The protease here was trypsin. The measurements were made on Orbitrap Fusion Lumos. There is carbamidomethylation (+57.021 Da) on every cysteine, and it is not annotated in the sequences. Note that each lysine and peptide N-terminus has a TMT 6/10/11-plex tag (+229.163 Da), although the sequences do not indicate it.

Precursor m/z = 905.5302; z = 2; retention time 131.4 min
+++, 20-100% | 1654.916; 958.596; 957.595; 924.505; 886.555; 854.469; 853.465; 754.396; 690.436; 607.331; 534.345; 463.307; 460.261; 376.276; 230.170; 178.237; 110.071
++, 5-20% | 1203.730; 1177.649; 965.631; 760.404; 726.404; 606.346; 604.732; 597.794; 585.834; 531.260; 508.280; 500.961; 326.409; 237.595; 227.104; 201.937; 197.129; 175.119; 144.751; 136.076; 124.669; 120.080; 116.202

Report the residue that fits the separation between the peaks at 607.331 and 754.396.
Spacing 147.065 -> phenylalanine (F), residue mass 147.068.

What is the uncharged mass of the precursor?
Evaluating 2 × (m/z − 1.00728) gives 1809.046 Da.

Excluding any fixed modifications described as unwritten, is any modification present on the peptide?
No, there is none to report.

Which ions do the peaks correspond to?
120.080 = imm. F | 197.129 = PV internal | 230.170 = whole tag | 376.276 = y1 | 460.261 = b2 | 463.307 = y2 | 534.345 = y3 | 607.331 = b3 | 690.436 = y5 | 726.404 = a4 | 754.396 = b4 | 853.465 = b5 | 886.555 = y7 | 924.505 = b6 | 957.595 = y8 | 958.596 = y8 isotope | 1177.649 = b9 | 1203.730 = y10

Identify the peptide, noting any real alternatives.
TEFFVAPVGVASK
Assignment confidence: high